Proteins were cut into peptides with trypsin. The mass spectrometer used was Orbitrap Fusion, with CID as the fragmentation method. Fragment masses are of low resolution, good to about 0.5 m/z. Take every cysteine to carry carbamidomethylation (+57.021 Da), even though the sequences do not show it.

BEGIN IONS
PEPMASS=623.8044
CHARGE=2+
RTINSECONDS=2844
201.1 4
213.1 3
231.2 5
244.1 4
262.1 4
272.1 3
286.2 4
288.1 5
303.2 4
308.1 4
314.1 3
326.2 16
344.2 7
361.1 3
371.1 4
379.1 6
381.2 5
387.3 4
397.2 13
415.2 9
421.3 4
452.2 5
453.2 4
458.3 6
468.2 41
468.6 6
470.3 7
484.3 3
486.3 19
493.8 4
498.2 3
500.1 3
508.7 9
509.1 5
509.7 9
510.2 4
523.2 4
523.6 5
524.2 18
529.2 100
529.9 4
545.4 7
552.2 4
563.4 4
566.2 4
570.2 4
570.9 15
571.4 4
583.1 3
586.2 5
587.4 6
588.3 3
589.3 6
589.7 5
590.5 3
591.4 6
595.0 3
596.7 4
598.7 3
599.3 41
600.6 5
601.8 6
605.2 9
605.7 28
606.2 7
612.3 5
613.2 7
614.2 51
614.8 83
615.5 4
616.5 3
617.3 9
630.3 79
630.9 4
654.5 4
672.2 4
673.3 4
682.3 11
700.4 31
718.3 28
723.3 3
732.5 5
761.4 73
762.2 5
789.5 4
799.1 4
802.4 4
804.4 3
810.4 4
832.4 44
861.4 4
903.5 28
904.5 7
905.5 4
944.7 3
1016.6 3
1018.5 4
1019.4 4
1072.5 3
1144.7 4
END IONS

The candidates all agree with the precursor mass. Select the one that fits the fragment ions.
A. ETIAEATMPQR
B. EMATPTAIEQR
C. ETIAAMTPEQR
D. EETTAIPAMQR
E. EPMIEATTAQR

C, sequence ETIAAMTPEQR. Match counts for b and y ions: 12 for A, 9 for B, 18 for C, 3 for D and 4 for E.

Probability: 99%
Annotation: b2-H2O = 213.1 | b2 = 231.2 | y2 = 303.2 | b3-H2O = 326.2 | b3 = 344.2 | a4 = 387.3 | b4-H2O = 397.2 | b4 = 415.2 | b5-H2O = 468.2 | b5 = 486.3 | y9++ = 508.7 | y4 = 529.2 | b6-H2O = 599.3 | y5-H2O = 612.3 | prec-H2O++ = 614.8 | b6 = 617.3 | y5 = 630.3 | b7-H2O = 700.4 | b7 = 718.3 | y6 = 761.4 | y6 isotope = 762.2 | y7 = 832.4 | y8 = 903.5 | y8 isotope = 904.5 | y9 = 1016.6 | b10 = 1072.5